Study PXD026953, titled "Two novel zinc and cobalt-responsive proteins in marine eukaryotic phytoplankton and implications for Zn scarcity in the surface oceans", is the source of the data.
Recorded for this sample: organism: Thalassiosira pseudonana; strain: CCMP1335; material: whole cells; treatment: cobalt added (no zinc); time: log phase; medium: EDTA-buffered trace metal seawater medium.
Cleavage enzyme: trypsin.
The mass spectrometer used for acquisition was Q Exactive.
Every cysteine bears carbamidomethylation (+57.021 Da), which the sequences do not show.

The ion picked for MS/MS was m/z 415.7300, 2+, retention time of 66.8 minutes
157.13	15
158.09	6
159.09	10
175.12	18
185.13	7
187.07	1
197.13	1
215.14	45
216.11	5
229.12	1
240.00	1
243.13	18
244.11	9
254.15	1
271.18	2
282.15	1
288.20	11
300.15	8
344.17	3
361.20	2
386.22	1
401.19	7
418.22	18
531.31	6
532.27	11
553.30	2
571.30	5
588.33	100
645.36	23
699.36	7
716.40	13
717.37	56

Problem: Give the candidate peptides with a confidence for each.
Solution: IEGLGWR
Estimated probability: 99%

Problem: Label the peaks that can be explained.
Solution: y1 at 175.12; y2 at 361.20; y3 at 418.22; y4 at 531.31; y5 at 588.33; y6 at 717.37; b2 at 243.13; b3 at 300.15; y1-NH3 at 158.09; y2-NH3 at 344.17; y3-NH3 at 401.19; y5-NH3 at 571.30; y6-H2O at 699.36; b3-H2O at 282.15; a2 at 215.14; EG internal at 187.07; GW-CO internal at 216.11; GW internal at 244.11; imm(W) at 159.09